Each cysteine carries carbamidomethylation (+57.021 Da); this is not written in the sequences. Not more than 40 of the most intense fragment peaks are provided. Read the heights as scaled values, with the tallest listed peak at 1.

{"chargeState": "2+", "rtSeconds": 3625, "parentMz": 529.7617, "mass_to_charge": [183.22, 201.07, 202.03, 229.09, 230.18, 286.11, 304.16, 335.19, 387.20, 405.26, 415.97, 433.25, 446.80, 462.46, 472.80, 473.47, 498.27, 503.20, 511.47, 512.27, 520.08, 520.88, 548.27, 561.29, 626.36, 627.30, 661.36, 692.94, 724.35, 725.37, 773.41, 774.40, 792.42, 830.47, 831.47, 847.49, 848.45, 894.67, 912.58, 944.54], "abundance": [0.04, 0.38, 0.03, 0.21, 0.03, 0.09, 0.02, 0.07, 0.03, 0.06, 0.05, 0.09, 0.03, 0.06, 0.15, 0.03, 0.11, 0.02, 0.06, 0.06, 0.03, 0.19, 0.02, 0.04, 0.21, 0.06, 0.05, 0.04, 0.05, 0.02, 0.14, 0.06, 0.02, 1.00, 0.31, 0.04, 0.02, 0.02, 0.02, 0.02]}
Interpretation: DLGFQYSTK (secure, 99%)
Precursor error: +0.8 ppm
Intensity explained: 80%
Cleavages seen: 6 of 8
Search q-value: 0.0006
Protein match: DNA-directed RNA polymerase subunit beta' (rpoC, A0A7V9Z9X7)
Protein positions: 645-653
Organism: Thermaerobacillus caldiproteolyticus
Order taken from the database: D1-L2, S7-T8
Peaks accounted for: y3 +STK at 335.19 | y4 +Y at 498.27 | y5 +Q at 626.36 | y6 +F at 773.41 | y6++ at 387.20 | y7 +G at 830.47 | y7++ at 415.97 | b2 +DL at 229.09 | b3 +G at 286.11 | b4 +F at 433.25 | b5 +Q at 561.29 | b6 +Y at 724.35 | b8 +ST at 912.58 | a2 at 201.07 | a4 at 405.26 | precursor-H2O++ at 520.88 | y5 13C at 627.30 | b6 13C at 725.37 | y6 13C at 774.40 | y7 13C at 831.47

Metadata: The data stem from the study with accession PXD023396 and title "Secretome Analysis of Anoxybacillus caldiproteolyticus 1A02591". Organism: Thermaerobacillus caldiproteolyticus. Secreted proteases of a thermophilic deep-sea hydrothermal vent bacterium were surveyed to understand its role in organic nitrogen degradation. The strain was grown in casein medium and the culture supernatant proteome was analysed in a single run. Sample details: strain: 1A02591; material: culture supernatant (secretome); medium: casein medium (0.3% casein, 0.2% yeast extract, artificial seawater, pH 7.5); time: 12 h growth at 55°C; extract: TCA/acetone precipitated proteins, trypsin digest; genome: JAEILW000000000. Digestion: trypsin. Data were collected with CID fragmentation on LTQ Orbitrap Elite. Fragment tolerance: 0.5 m/z.